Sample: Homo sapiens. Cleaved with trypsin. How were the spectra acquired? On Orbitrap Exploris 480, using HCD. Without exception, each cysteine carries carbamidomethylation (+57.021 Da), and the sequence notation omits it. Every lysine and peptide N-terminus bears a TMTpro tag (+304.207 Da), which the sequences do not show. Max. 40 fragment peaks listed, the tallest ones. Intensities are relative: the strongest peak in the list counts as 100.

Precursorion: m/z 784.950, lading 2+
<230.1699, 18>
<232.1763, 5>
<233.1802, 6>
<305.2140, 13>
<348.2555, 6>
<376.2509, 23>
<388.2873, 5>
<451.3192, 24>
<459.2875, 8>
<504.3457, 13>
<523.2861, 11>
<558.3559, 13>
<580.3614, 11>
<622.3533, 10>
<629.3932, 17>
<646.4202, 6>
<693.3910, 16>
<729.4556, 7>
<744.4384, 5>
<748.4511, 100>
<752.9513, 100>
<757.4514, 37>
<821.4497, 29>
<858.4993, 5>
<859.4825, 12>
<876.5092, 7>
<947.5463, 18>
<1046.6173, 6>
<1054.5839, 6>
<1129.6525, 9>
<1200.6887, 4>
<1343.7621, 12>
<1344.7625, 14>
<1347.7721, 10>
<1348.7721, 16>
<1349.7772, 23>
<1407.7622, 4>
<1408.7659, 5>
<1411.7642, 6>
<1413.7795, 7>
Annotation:
* 305.21 = whole tag
* 348.26 = a1
* 376.25 = b1
* 451.32 = y1
* 459.29 = b2-CH4SO
* 523.29 = b2
* 558.36 = b3-CH4SO
* 580.36 = y2
* 622.35 = b3
* 629.39 = b4-CH4SO
* 693.39 = b4
* 748.45 = y4
* 752.95 = prec-CH4SO++
* 757.45 = b5-CH4SO
* 821.45 = b5
* 858.50 = y5-H2O
* 859.48 = y5-NH3
* 876.51 = y5
* 947.55 = y6
* 1046.62 = y7
* 1054.58 = b8-CH4SO
* 1129.65 = y8-CH4SO
Candidates, best first: {"AM(ox)VAQPAEK": 0.99}
Modifications: oxidation on M2
Chemical formula: C56[13C]14H119N13[15N]4O20S
Share of listed intensity explained: 75%
Cleavages seen: 7 of 8
From protein: Protein Niban 1 (NIBAN1, Q9BZQ8)
Neutral mass: 1567.885 Da
Residues whose order the peaks leave open: P6-A7